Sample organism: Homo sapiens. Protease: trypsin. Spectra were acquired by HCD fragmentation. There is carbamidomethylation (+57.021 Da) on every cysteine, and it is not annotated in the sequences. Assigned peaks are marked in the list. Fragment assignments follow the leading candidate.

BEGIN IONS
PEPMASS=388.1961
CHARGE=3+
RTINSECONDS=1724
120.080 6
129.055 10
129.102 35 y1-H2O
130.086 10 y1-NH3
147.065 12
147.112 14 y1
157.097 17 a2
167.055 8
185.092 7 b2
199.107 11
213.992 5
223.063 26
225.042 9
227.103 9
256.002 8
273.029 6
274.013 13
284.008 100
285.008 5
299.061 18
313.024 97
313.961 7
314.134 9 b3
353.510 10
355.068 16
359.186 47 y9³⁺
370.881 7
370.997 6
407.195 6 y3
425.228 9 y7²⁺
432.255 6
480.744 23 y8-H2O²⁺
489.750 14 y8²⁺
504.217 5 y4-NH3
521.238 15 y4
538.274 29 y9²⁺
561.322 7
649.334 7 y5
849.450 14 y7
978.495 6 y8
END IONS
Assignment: SPESLKNMEK [0.99]
Mods: none | Molecular formula: C48H83N13O18S | Error: -3.0 ppm | Source protein: E3 ubiquitin-protein ligase UBR5 (UBR5, O95071) | Species: Homo sapiens | Residues whose order the peaks leave open: S4-L5, M8-E9